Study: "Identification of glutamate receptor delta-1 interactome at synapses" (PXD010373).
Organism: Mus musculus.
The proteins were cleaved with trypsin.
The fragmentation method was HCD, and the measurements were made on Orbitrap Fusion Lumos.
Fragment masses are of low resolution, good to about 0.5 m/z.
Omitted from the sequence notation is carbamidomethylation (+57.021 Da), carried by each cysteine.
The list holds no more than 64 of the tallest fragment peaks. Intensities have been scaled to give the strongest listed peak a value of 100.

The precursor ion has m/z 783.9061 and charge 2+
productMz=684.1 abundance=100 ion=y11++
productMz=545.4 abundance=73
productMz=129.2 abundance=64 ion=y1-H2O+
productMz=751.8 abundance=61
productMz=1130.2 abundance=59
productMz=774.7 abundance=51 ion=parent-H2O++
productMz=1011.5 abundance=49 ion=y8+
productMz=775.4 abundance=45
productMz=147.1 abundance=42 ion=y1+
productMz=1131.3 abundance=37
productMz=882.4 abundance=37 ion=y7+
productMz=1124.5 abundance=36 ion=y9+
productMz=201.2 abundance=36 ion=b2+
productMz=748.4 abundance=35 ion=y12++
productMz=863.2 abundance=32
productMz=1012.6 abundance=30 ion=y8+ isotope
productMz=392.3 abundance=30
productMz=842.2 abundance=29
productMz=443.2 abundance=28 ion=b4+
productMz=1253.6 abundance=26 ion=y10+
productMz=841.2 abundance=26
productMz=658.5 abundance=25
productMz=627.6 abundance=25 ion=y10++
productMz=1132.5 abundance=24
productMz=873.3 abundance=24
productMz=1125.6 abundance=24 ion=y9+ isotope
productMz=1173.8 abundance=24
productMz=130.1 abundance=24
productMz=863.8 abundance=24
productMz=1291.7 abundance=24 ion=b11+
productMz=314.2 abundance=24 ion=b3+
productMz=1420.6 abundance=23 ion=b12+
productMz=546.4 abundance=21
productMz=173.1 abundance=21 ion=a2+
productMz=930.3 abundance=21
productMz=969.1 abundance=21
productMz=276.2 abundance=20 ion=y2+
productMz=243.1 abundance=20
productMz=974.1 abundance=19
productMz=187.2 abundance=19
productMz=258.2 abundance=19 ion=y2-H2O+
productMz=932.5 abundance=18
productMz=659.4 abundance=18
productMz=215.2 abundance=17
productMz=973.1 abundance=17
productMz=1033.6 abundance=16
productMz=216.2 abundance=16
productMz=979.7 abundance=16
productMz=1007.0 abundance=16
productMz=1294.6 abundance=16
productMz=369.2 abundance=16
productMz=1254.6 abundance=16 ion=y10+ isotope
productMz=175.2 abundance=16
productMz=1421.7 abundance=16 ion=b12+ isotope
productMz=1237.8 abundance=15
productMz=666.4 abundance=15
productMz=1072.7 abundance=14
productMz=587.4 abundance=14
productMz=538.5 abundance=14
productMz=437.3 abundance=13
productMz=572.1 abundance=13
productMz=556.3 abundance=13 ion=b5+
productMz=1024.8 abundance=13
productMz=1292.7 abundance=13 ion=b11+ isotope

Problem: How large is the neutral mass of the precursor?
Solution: The value is 1565.798 Da, the product of (m/z − 1.00728) and 2.

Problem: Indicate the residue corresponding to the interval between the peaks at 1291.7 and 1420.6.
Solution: With a residue mass of 129.0, glutamate (E) matches the gap of 128.9.

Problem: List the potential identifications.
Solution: AEIELEYSRSLEK
ID confidence: 0.99

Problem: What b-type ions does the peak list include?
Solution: b2, b3, b4, b5, b11 and b12.

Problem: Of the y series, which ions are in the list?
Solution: y1, y2, y7, y8, y9, y10, y11 and y12.

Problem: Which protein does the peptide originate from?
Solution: SLIT-ROBO Rho GTPase-activating protein 3 (Srgap3, Q812A2), residues 57 to 69.